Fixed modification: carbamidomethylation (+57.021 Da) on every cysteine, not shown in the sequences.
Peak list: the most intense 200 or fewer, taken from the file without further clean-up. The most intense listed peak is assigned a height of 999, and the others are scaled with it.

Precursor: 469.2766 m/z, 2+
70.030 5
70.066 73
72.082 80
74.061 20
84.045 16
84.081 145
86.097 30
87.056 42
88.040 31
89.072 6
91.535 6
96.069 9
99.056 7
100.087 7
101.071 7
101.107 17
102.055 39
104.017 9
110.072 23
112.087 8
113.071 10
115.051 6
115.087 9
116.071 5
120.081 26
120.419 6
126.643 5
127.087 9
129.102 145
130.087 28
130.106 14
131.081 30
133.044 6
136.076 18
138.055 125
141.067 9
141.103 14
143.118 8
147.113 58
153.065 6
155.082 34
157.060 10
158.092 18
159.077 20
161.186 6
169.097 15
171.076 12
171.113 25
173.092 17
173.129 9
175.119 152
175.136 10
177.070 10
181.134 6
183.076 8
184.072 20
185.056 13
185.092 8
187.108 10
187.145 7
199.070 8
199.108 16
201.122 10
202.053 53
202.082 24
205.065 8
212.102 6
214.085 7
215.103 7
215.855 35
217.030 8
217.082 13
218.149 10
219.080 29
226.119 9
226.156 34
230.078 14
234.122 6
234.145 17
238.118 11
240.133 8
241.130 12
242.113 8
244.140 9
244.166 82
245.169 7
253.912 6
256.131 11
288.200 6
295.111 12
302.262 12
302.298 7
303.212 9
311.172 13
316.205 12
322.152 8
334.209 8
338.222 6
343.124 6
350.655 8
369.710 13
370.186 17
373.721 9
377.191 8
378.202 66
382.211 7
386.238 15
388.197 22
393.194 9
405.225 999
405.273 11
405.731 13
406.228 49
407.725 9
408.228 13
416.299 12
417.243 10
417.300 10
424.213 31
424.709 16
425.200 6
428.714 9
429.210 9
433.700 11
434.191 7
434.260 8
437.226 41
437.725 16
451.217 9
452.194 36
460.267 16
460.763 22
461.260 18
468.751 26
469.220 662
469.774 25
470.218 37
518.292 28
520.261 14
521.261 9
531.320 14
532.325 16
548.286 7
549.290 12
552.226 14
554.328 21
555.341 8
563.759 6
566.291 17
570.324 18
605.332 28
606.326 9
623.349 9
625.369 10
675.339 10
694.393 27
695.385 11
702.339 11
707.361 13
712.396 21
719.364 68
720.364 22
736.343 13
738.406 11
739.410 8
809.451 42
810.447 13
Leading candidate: KPSAPAAAPK (probable)
Elemental formula: C42H72N12O12 | Protein match: Uncharacterized protein (Esi_0042_0127, D7G0T4) | Protein positions: 225-234 | Precursor neutral mass: 936.539 Da | Specificity: one end was not made by the enzyme
Peak labels:
  70.066 imm. P
  84.081 imm. K-NH3
  101.107 a1
  129.102 y1-H2O
  130.087 y1-NH3
  130.106 y1-H2O 13C
  131.081 int(SA-CO)
  141.067 int(SA-H2O)
  141.103 int(AP-CO)
  147.113 y1
  159.077 int(SA)
  169.097 int(AP)
  185.092 int(PS)
  226.156 b2
  238.118 int(PSA-H2O)
  240.133 int(APA)
  244.166 y2
  245.169 y2 13C
  256.131 int(PSA)
  311.172 int(APAA)
  386.238 y4
  405.225 y9²⁺
  405.731 y9²⁺ 13C
  460.267 parent-H2O²⁺
  460.763 parent-NH3²⁺
  554.328 y6
  605.332 b7-H2O
  606.326 b7-NH3
  623.349 b7
  625.369 y7
  694.393 b8
  695.385 y8-NH3
  712.396 y8
  809.451 y9
  810.447 y9 13C

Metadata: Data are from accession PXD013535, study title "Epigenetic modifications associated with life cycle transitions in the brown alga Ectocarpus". The biological material was derived from Ectocarpus siliculosus. The sample: strain: Ec32; material: histones from isolated nuclei; extract: acid-extracted histones, SDS-PAGE gel band, protease digest. The sample was digested using trypsin. Precursors were fragmented using HCD; instrument: Q Exactive HF-X.